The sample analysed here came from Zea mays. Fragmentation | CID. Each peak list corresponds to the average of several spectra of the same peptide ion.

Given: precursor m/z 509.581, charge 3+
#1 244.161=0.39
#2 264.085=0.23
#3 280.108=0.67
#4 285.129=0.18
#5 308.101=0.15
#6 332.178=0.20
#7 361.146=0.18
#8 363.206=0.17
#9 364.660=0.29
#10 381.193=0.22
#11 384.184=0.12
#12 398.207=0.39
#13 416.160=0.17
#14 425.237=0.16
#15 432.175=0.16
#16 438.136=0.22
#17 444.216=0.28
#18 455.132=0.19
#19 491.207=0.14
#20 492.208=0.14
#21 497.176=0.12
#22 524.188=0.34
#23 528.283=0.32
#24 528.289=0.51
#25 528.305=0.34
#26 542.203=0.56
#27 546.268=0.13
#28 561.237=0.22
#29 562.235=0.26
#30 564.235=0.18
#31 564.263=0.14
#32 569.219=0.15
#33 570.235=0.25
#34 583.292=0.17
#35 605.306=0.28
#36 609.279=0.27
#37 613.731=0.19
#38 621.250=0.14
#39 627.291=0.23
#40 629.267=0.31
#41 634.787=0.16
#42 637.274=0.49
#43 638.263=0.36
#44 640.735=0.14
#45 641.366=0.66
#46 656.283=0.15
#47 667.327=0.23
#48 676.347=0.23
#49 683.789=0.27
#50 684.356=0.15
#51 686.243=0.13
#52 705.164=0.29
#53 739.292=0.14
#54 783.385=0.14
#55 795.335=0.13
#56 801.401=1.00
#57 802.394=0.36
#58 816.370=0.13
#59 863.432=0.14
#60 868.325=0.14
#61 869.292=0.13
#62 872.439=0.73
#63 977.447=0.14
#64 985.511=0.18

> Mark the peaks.
| m/z | ion |
|---|---|
| 244.161 | y2 +PK |
| 528.289 | y4 +FH |
| 641.366 | y5 +L |
| 801.401 | y6 +C(cam) |
| 872.439 | y7 +A |
| 985.511 | y8 +L |
| 308.101 | b2 +C(cam)F |
| 542.203 | b4 +FS |
| 363.206 | y3-H2O |
| 524.188 | b4-H2O |
| 637.274 | b5-H2O |
| 868.325 | b7-H2O |
| 280.108 | a2 |
| 398.207 | internal-LFH |
| 802.394 | y6 iso1 |

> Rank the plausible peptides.
#1 C(cam)FFSLAC(cam)LFHPK (99%)

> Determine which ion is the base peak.
The peak at m/z 801.401 is y6: the last 6 residues (CLFHPK), charge 1+.

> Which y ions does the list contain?
y2, y4, y5, y6, y7 and y8.